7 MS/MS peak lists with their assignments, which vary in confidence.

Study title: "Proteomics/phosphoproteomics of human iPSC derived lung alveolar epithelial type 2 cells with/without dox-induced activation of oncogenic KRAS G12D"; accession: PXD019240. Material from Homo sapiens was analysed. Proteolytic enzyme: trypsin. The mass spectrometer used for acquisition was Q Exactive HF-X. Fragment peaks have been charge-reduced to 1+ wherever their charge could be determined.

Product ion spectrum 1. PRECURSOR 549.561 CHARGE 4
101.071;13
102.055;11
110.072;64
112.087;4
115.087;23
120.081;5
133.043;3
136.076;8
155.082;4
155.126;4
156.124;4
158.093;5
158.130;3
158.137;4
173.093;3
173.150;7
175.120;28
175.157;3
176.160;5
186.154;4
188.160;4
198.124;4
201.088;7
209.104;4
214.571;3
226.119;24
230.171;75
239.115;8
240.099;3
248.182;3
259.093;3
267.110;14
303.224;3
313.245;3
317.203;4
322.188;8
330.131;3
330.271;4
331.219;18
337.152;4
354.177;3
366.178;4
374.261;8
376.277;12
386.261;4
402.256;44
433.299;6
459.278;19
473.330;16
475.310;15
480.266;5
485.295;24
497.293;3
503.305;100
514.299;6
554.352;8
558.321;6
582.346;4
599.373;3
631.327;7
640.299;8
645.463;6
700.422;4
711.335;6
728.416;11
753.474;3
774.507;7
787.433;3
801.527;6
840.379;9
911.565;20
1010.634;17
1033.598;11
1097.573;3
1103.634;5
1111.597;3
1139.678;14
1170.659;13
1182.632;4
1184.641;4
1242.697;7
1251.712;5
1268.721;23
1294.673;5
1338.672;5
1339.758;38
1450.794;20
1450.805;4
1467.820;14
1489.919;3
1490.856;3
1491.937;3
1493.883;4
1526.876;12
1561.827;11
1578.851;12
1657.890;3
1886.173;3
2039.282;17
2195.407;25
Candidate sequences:
1. (tmt)-TATPQQAQ(deam)EVHEK(tmt)LR (0.99)
PTMs: a TMT 6/10/11-plex tag on the N-terminus, deamidation on Q8 and a TMT 6/10/11-plex tag on K13
Bond coverage: 12 of 14
From protein: Triosephosphate isomerase (TPI1, P60174)
Residues: 176-190
Taxon: Homo sapiens
Neutral mass: 2194.215 Da
Residues whose order the peaks leave open: P4-Q5, K13-L14
Peaks accounted for:
101.07,imm Q
102.06,imm E
110.07,imm H
112.09,imm R-NH3
155.08,internal AT-H2O
158.09,y1-NH3
173.09,internal AT
175.12,y1
198.12,internal PQ-CO
201.09,internal AQ(deam)
226.12,internal PQ
230.17,cleaved tag
239.12,internal HE-CO
259.09,internal Q(deam)E
267.11,internal HE
303.22,a1
330.13,internal AQ(deam)E
331.22,b1
354.18,internal PQQ
366.18,internal EVH
374.26,a2
402.26,b2
475.31,a3
485.30,b3-H2O
503.31,b3
582.35,b4-H2O
645.46,y3
700.42,a5
728.42,b5
774.51,y4
911.57,y5
1010.63,y6
1139.68,y7
1268.72,y8
1339.76,y9
1450.79,y10-NH3
1467.82,y10
1578.85,y11-NH3

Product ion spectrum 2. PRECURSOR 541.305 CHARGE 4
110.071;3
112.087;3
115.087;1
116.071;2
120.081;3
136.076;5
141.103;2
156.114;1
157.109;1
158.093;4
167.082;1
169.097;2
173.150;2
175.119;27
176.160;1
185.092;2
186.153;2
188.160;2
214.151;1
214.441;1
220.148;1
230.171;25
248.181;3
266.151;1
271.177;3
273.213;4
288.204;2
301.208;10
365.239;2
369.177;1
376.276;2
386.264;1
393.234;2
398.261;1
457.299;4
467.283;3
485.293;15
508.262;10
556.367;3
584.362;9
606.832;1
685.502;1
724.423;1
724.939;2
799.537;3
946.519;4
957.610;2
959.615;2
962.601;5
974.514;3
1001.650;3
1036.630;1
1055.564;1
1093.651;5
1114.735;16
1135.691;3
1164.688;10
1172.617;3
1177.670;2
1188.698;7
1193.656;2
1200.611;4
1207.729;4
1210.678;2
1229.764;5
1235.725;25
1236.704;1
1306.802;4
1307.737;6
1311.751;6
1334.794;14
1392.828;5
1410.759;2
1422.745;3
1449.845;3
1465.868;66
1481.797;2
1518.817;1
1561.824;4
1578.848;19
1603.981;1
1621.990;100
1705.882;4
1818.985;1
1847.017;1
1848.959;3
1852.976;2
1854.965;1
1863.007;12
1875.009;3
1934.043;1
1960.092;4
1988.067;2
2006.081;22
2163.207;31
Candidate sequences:
1. (tmt)-APSVPAAEPEYPK(tmt)GIR with a sodium ion in place of a proton (+21.982 Da) (unlocalised) (0.90)
From protein: Adenylate kinase 2, mitochondrial (AK2, P54819)
Residues: 2-17
Taxon: Homo sapiens
Neutral mass: 2161.191 Da
Peaks accounted for:
112.09,imm R-NH3
136.08,imm Y
157.11,y1-H2O
158.09,y1-NH3
175.12,y1
230.17,cleaved tag
271.18,y2-NH3
273.21,a1
288.20,y2
301.21,b1
398.26,b2
457.30,a3
467.28,b3-H2O
485.29,b3
556.37,a4
584.36,b4
799.54,y5
946.52,a8
962.60,y6
974.51,b8
1172.62,a10
1188.70,y8
1200.61,b10
1410.76,y10
1481.80,y11
1561.82,y12-NH3
1578.85,y12
1847.02,a14
1875.01,b14

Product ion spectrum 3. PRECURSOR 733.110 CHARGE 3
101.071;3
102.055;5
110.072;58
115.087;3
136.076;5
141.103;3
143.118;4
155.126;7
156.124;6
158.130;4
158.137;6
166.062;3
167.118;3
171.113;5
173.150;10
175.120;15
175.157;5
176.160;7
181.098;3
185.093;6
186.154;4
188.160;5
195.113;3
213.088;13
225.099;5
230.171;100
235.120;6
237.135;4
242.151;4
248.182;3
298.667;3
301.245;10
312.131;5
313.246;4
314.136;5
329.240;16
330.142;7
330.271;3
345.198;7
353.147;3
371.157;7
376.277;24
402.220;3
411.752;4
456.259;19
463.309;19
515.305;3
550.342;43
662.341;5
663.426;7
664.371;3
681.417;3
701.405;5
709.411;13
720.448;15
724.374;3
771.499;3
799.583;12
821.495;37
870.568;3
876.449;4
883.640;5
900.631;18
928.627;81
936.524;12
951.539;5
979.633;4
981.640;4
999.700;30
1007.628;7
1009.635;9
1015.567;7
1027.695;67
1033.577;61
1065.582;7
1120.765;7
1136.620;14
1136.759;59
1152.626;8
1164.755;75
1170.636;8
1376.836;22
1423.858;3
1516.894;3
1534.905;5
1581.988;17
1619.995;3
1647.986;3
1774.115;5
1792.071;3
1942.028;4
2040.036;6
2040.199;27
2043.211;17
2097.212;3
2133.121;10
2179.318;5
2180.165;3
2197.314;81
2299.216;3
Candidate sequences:
1. (tmt)-VLK(tmt)Q(deam)VHPDTGISSK(tmt) (0.99)
PTMs: a TMT 6/10/11-plex tag on the N-terminus, a TMT 6/10/11-plex tag on K3, deamidation on Q4 and a TMT 6/10/11-plex tag on K14
Bond coverage: 12 of 13
Neutral mass: 2196.308 Da
Residues whose order the peaks leave open: L2-K3
Peaks accounted for:
110.07,imm H
143.12,internal GI-CO
171.11,internal GI
185.09,internal PD-CO
213.09,internal PD
230.17,cleaved tag
235.12,internal HP
237.14,internal VH
301.25,a1
314.14,internal PDT
329.24,b1
371.16,internal PDTG
376.28,y1
463.31,y2
550.34,y3
663.43,y4
720.45,y5
799.58,b3
821.50,y6
900.63,a4
928.63,b4
936.52,y7
999.70,a5
1015.57,y8-H2O
1027.70,b5
1033.58,y8
1136.76,a6
1152.63,y9-H2O
1164.76,b6
1170.64,y9
1376.84,b8
1516.89,b10-H2O
1534.91,b10
1620.00,a11
1647.99,b11
2197.31,prec

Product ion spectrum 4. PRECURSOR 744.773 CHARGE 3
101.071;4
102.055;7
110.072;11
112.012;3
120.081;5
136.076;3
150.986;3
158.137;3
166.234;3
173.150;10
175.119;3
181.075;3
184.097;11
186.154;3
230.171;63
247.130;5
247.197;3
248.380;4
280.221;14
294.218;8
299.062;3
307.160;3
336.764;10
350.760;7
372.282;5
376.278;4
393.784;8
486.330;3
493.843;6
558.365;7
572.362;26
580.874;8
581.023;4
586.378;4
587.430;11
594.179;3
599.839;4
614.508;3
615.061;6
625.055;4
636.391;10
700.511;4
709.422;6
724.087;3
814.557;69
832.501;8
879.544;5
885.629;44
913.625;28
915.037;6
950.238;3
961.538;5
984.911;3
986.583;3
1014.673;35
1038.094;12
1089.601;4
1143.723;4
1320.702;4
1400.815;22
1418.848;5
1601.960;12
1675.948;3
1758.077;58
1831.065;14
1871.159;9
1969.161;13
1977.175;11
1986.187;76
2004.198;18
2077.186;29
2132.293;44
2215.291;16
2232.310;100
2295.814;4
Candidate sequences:
1. (tmt)-K(tmt)LNVTEQEK(succ)IDK(tmt) (0.90)
PTMs: a TMT 6/10/11-plex tag on the N-terminus, a TMT 6/10/11-plex tag on K1, succinylation on K9 and a TMT 6/10/11-plex tag on K12
Bond coverage: 9 of 11
From protein: Alpha-enolase (ENO1, P06733)
Residues: 81-92
Taxon: Homo sapiens
Neutral mass: 2231.297 Da
Residues whose order the peaks leave open: K9-D11
Peaks accounted for:
101.07,imm Q
102.06,imm E
230.17,cleaved tag
294.22,b1^2
350.76,b2^2
376.28,y1
572.36,b6^2
586.38,y3-H2O
587.43,b1
636.39,b7^2
700.51,b2
814.56,b3
832.50,y4
885.63,a4
913.63,b4
961.54,y5
1014.67,b5
1089.60,y6
1143.72,b6
1400.82,b8
2232.31,prec

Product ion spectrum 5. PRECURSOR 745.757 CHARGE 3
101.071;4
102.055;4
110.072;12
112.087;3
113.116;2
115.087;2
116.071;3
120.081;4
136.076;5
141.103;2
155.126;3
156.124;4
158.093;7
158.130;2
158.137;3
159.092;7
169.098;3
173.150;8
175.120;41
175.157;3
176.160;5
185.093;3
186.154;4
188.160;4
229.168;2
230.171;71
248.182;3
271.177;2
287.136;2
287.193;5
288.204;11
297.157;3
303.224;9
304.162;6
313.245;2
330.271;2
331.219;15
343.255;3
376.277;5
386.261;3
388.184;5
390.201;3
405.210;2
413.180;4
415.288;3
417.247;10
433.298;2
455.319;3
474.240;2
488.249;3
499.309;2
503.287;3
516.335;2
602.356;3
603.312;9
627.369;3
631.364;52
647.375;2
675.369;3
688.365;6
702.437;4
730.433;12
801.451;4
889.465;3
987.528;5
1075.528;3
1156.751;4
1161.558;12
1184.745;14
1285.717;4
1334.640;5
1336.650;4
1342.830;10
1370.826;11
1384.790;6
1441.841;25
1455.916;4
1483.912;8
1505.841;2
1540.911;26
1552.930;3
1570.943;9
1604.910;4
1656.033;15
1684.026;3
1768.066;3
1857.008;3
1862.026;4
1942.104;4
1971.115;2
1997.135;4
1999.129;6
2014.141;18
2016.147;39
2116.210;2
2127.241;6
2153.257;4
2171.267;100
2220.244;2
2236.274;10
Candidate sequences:
1. (tmt)-KGTDVPK(tmt)WISIM(ox)TER (0.90)
2. K(tmt)GTDVPK(tmt)WISIM(ox)TER (0.05)
PTMs: a TMT 6/10/11-plex tag on the N-terminus, a TMT 6/10/11-plex tag on K7 and oxidation on M12
Bond coverage: 12 of 14
Neutral mass: 2234.249 Da
Residues whose order the peaks leave open: K1-G2, P6-K7
Peaks accounted for (first sequence):
102.06,imm E
112.09,imm R-NH3
158.09,y1-NH3
159.09,imm W
175.12,y1
230.17,cleaved tag
287.14,y2-NH3
304.16,y2
330.27,a1
388.18,y3-NH3
405.21,y3
415.29,b2
488.25,y4-CH4SO
499.31,b3-NH3
516.34,b3
631.36,b4
688.37,y6-CH4SO
702.44,a5
730.43,b5
801.45,y7-CH4SO
987.53,y8-CH4SO
1156.75,a7
1184.75,b7
1342.83,a8
1370.83,b8
1441.84,y10-CH4SO
1455.92,a9
1483.91,b9
1505.84,y10
1540.91,y11-CH4SO
1552.93,b10-H2O
1570.94,b10
1604.91,y11
1656.03,a11
1684.03,b11

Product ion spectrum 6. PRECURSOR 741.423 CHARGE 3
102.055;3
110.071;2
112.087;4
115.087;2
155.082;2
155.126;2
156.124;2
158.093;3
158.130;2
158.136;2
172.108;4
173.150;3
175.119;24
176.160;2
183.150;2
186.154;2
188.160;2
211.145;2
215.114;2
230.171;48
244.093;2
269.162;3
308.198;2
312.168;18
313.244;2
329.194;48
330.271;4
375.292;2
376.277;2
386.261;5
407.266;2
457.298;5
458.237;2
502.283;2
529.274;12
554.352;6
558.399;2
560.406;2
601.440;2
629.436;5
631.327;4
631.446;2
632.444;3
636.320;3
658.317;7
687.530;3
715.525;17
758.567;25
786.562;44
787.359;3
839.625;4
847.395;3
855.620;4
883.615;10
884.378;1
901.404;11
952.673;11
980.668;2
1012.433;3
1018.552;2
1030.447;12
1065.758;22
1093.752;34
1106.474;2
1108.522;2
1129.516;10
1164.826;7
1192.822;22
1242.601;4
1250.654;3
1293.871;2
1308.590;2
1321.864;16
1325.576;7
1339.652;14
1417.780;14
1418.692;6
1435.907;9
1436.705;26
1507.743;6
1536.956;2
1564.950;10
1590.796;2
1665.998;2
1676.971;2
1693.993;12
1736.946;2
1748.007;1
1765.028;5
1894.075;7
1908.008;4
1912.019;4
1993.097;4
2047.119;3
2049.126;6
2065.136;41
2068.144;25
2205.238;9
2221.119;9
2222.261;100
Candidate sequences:
1. K(tmt)K(tmt)APPLVENEEAEPGR (0.90)
2. (tmt)-KK(tmt)APPLVENEEAEPGR (0.10)
PTMs: a TMT 6/10/11-plex tag on K1 and a TMT 6/10/11-plex tag on K2
Bond coverage: 13 of 15
From protein: PDZ domain-containing protein GIPC1 (GIPC1, O14908)
Residues: 9-24
Taxon: Homo sapiens
Neutral mass: 2221.247 Da
Residues whose order the peaks leave open: P14-G15
Peaks accounted for (first sequence):
102.06,imm E
112.09,imm R-NH3
155.08,internal PG
158.09,y1-NH3
175.12,y1
183.15,internal PL-CO
211.15,internal PL
215.11,y2-NH3
230.17,cleaved tag
244.09,internal EN
308.20,internal PPL
312.17,y3-NH3
329.19,y3
330.27,a1
407.27,internal PPLV
458.24,y4
529.27,y5
658.32,y6
687.53,a2
715.53,b2
758.57,a3
786.56,b3
787.36,y7
855.62,a4
883.62,b4
884.38,y8-NH3
901.40,y8
952.67,a5
980.67,b5
1012.43,y9-H2O
1030.45,y9
1065.76,a6
1093.75,b6
1129.52,y10
1164.83,a7
1192.82,b7
1242.60,y11
1293.87,a8
1321.86,b8
1339.65,y12
1418.69,y13-H2O
1435.91,b9
1436.71,y13
1507.74,y14
1536.96,a10
1564.95,b10
1666.00,a11
1676.97,b11-NH3
1693.99,b11
1748.01,b12-NH3
1765.03,b12
1894.08,b13
2222.26,prec

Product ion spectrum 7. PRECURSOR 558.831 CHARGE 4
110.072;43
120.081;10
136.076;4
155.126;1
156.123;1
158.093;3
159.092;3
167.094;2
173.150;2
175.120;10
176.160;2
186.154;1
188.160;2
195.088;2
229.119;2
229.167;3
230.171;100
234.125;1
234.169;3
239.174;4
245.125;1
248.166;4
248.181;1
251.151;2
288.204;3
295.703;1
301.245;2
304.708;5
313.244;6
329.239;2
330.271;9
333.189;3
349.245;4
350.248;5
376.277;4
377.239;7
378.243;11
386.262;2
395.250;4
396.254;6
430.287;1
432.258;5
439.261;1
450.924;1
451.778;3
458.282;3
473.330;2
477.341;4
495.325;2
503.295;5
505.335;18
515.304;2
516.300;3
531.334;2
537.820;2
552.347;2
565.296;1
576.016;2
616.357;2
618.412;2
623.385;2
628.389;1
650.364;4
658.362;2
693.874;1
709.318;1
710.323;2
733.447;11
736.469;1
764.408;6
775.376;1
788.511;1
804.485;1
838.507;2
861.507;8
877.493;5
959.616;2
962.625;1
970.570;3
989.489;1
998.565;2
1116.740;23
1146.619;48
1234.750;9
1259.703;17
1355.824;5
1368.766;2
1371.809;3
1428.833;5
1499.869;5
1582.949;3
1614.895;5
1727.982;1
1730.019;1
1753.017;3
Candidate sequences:
1. (tmt)-KFLDAGHK(tmt)LNFAVASR (0.50)
2. K(tmt)FLDAGHK(tmt)LNFAVASR (0.45)
From protein: Protein disulfide-isomerase A3 (PDIA3, P30101)
Residues: 289-304
Taxon: Homo sapiens
Neutral mass: 2231.295 Da
Peaks accounted for (first sequence):
110.07,imm H
120.08,imm F
158.09,y1-NH3
175.12,y1
230.17,cleaved tag
245.13,y2-NH3
330.27,a1
333.19,y3
432.26,y4
477.34,a2
503.30,y5
505.34,b2
552.35,internal GHK(tmt)
623.39,internal AGHK(tmt)
650.36,y6
733.45,b4
764.41,y7
804.49,b5
861.51,b6
877.49,y8
970.57,a7
998.57,b7
1234.75,y9
1355.82,b8
1371.81,y10
1428.83,y11
1499.87,y12
1582.95,b10
1614.90,y13
1727.98,y14
1730.02,b11